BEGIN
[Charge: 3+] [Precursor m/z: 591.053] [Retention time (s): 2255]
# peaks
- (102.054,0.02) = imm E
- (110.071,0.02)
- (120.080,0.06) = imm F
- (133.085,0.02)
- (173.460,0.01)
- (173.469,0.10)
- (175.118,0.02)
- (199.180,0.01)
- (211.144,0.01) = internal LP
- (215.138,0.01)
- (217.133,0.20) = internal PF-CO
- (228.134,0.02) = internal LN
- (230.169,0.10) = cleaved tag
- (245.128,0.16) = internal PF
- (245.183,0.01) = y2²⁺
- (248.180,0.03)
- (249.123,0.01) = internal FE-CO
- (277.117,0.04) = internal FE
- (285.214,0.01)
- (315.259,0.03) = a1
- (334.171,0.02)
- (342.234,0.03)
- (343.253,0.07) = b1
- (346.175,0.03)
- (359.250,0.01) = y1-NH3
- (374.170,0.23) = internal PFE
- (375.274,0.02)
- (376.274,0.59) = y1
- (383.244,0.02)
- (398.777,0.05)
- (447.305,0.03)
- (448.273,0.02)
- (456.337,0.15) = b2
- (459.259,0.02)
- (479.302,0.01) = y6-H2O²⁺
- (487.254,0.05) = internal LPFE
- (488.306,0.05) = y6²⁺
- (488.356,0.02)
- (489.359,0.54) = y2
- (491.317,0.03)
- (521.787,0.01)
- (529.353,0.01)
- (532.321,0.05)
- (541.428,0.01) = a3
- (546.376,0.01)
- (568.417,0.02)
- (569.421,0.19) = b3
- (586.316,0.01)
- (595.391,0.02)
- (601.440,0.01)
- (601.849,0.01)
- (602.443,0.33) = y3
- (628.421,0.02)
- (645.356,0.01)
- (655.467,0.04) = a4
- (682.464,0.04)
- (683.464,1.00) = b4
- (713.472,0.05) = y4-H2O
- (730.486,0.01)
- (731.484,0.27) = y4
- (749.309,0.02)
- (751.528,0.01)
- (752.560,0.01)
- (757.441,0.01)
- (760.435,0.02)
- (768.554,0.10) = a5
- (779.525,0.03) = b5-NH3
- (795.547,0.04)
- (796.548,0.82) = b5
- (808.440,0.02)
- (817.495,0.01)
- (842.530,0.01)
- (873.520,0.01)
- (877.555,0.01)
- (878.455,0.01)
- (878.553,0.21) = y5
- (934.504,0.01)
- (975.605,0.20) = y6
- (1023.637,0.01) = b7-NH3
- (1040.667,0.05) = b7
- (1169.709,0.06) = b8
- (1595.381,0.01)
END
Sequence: (+229.16)-ILLNLPFELLK(+229.16) - 0.99
Molecular formula: C81[13C]8H149N15[15N]2O19; Matched intensity: 85%; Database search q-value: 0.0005; Source protein: F-box domain-containing protein (CTHT_0046600, G0S9P2); Residues: 604-614; Organism: Chaetomium thermophilum

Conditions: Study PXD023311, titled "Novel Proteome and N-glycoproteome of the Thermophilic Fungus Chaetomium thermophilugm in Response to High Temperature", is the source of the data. Source species: Thermochaetoides thermophila. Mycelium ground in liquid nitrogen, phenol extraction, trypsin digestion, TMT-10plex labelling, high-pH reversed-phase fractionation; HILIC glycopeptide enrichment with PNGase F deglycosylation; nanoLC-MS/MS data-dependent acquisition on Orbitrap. The sample: strain: CGMCC 3.17990; material: mycelium; medium: CCM medium; time: 3 days growth; temperature: 30, 50 and 55 °C mixed in one TMT set; fraction: 16. Digestion enzyme: trypsin. The spectra come from Q Exactive Plus, and fragmentation was by HCD.